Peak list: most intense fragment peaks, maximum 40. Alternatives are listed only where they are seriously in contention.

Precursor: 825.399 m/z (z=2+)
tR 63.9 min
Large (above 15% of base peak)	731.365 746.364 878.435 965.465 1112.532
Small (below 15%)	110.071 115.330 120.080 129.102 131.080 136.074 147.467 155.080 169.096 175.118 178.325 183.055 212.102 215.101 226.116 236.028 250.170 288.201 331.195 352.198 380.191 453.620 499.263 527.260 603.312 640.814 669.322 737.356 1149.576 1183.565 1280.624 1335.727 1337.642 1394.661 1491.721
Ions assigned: Imm-F 120.08; a2 131.08; int(PG) 155.08; int(AP) 169.10; y1 175.12; int(PGG) 212.10; int(APG) 226.12; y2 288.20; int(PGGPA) 380.19; int(PGGPAF) 527.26; y5 603.31; y12 2+ 640.81; y13 2+ 669.32; y7 731.37; y15-H2O 2+ 737.36; y15 2+ 746.36; y8 878.44; y9 965.47; y10 1112.53; y11 1183.57; y12 1280.62; y13 1337.64; y14 1394.66; y15 1491.72
Sequence: SAPGGPAFSFGAGEELR
Chance of being right: 0.99
Next best: none in contention
Elemental formula: C73H108N20O24; Backbone bonds with an ion: 12 of 16; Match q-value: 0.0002; Protein match: BY PROTMAP: gi|472582264|gb|EMS19960.1| SH3 domain protein [Rhodosporidium toruloides NP11] gi|647399630|emb|CDR44528.1| RHTO0S09e05622g1_1 [Rhodosporidium toruloides] (FGENESH: predicted gene_11.112, A0A0K3CMR4); Protein's organism: Rhodotorula toruloides; Stretches of unproven order: S1-A2, G11-A12, G13-E15

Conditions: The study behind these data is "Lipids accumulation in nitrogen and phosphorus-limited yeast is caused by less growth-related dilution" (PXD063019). The study covers Yarrowia lipolytica and Rhodotorula toruloides. The sample: strain: IFO0880; material: cells; method: label-free data-dependent acquisition, Orbitrap Fusion Lumos. Enzyme used for proteolysis: trypsin. Fragmentation by HCD.